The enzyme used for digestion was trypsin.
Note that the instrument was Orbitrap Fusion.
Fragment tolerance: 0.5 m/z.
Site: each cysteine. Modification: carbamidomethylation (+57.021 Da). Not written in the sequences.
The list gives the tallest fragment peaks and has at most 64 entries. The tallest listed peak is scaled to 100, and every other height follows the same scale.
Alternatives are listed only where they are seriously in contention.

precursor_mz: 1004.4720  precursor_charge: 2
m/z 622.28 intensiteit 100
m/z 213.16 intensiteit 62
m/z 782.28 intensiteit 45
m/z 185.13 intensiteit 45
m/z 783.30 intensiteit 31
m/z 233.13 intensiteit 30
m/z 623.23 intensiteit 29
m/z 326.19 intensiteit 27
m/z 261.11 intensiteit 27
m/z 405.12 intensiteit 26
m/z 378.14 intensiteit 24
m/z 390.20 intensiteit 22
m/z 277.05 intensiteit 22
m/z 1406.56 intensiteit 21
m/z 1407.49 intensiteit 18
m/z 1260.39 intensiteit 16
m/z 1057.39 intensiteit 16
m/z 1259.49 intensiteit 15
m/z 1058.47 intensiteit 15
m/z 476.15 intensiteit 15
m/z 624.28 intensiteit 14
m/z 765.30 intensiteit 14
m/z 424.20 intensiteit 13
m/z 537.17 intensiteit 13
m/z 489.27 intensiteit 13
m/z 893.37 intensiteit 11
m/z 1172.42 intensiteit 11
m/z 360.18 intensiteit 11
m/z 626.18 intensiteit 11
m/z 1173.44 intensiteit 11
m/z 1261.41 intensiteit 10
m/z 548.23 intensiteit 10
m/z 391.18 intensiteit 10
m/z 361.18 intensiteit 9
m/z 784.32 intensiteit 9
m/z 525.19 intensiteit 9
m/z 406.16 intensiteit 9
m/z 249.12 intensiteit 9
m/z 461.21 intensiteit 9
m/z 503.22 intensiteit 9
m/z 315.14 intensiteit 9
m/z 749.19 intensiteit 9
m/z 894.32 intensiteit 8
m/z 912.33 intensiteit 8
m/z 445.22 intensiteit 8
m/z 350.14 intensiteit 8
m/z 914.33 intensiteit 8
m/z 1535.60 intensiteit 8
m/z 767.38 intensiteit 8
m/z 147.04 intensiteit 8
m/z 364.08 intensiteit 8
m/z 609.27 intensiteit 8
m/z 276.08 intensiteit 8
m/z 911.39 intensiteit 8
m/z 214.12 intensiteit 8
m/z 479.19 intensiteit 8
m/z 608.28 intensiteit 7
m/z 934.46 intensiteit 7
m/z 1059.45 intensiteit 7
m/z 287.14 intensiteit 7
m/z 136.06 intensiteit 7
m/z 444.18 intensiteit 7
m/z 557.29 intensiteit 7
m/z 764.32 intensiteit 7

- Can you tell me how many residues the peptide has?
  The peptide is 16 residues long.

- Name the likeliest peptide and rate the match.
  #1 IVLFEFSDFQCPFCAK: 0.99

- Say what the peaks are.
  y5 at 622.28, b2 at 213.16, y6 at 782.28, a2 at 185.13, y5 isotope at 623.23, b3 at 326.19, y3 at 378.14, y11 at 1406.56, y11 isotope at 1407.49, y8 at 1057.39, y10 at 1259.49, y6-NH3 at 765.30, y7-NH3 at 893.37, y9 at 1172.42, y3-H2O at 360.18, y4 at 525.19, y7-NH3 isotope at 894.32, a4 at 445.22, y12 at 1535.60, y1 at 147.04, b8-NH3 at 934.46, y6-H2O at 764.32

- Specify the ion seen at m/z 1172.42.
  Assignment for m/z 1172.42: y9, i.e. the last 9 residues (DFQCPFCAK), charge 1+.